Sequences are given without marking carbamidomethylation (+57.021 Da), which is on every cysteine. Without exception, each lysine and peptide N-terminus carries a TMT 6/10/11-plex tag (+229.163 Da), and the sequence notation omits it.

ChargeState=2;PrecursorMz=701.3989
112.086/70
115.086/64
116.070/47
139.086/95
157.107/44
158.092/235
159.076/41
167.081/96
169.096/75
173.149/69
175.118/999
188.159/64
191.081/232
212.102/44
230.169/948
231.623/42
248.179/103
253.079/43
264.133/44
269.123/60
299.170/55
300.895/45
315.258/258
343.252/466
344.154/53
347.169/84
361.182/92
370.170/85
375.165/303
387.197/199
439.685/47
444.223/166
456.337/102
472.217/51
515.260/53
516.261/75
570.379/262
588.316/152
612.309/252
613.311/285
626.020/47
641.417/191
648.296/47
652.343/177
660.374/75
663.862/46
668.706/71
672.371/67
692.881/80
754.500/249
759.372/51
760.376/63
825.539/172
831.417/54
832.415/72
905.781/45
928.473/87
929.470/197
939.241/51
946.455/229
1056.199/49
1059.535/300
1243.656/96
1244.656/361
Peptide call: LINALASEGER, 99%
Mods: only the fixed ones
Elemental formula: C57[13C]4H105N16[15N]O20
Calculated monoisotopic mass: 1400.7826 Da
Matched intensity: 53%
Bonds covered: 8 of 10
Neutral mass: 1400.783 Da
Explained peaks: immonium R-17 at 112.086, y1-18 at 157.107, y1-17 at 158.092, internal AS at 159.076, y1 at 175.118, intact tag at 230.169, internal INA at 299.170, a1 at 315.258, b1 at 343.252, y3-17 at 344.154, y3 at 361.182, b2 at 456.337, y4-18 at 472.217, b3 at 570.379, b4 at 641.417, y6 at 648.296, precursor-17^2+ at 692.881, b5 at 754.500, b6 at 825.539, y8 at 832.415, y9 at 946.455, y10 at 1059.535

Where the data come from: Species: Chlamydomonas reinhardtii. Conditions of this sample: method: TMT 6-plex, Q Exactive Plus. Enzyme: trypsin. The method of fragmentation was HCD.